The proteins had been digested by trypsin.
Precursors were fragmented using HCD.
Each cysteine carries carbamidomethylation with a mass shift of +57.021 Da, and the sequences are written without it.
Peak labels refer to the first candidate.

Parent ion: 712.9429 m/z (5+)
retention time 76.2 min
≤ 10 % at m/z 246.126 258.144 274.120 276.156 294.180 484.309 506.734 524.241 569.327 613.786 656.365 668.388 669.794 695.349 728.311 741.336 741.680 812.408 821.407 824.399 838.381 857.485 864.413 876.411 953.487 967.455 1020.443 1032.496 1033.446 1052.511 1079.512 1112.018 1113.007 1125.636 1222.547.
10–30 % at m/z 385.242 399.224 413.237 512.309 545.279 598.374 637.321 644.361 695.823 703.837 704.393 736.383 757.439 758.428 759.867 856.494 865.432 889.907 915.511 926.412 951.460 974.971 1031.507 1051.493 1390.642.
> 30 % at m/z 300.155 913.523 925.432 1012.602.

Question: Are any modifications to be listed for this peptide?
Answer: Yes, the peptide is modified: oxidation on M10.

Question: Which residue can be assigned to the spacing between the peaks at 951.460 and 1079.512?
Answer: Gap 128.052: glutamine (Q), residue mass 128.059.

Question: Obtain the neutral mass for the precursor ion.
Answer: Evaluating 5 × (m/z − 1.00728) gives 3559.678 Da.

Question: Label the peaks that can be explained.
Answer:
| m/z | ion |
|---|---|
| 276.156 | y2 |
| 876.411 | y7 |
| 1020.443 | y9 |
| 1222.547 | y11 |
| 1390.642 | y13 |
| 695.823 | y13 2+ |
| 759.867 | y14 2+ |
| 824.399 | y15 2+ |
| 889.907 | y16 2+ |
| 925.432 | y17 2+ |
| 974.971 | y18 2+ |
| 1031.507 | y19 2+ |
| 838.381 | b7 |
| 951.460 | b8 |
| 1079.512 | b9 |
| 613.786 | b10 2+ |
| 258.144 | y2-H2O |
| 741.336 | b12-H2O 2+ |

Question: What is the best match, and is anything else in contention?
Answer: DVMQNHLLQM(ox)LCLVAMEKPATTGSDDVRDEK
Reliability: 98%
Probable co-eluting peptide: IGELVGVLVNHFK/2 at m/z 712.92, with y2 294.180, b3 300.155, b4 413.237, b5 512.309, y4 545.279, b6 569.327, y8 913.523